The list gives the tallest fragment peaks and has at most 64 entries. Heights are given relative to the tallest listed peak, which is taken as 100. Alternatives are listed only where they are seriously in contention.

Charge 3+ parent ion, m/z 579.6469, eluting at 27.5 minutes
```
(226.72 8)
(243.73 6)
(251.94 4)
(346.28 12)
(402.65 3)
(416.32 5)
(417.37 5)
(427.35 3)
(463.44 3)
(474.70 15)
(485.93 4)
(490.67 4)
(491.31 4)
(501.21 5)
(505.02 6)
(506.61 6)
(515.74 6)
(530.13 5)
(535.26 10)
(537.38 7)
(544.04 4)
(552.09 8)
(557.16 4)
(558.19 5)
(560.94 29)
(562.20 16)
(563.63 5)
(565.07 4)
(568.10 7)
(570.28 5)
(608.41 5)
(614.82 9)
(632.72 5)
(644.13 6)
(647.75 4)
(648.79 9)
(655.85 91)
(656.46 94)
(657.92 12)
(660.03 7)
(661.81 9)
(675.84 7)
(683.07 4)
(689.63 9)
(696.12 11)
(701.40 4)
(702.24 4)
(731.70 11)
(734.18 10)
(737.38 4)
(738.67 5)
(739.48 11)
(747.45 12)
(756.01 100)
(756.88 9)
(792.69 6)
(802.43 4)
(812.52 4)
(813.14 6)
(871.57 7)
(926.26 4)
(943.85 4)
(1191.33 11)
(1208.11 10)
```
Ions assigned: y3 +GNR = 346.28 | y9^2 = 490.67 | y14^2 = 756.01 | b10^2 = 560.94 | y11 or b11 = 1208.11
Proposed peptide: ILSESLDAKYSLAGNR
Conf.: 99%
PTMs: none | Chemical formula: C75H125N21O26 | Calculated mass: 1735.9105 Da | Error: +4.8 ppm | Share of listed intensity explained: 22% | Cleavages seen: 4 of 15 | Protein: Glucose-6-phosphate 1-dehydrogenase (zwf, A0A2T5ILC9) | Species: Trichococcus patagoniensis | Measured neutral mass: 1735.919 Da

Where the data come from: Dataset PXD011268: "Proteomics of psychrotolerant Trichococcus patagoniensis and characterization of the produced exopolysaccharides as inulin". Biological source: Trichococcus patagoniensis. Digested with trypsin. Instrument: LTQ Orbitrap, CID. Low-resolution MS/MS; allow 0.5 m/z on fragment masses.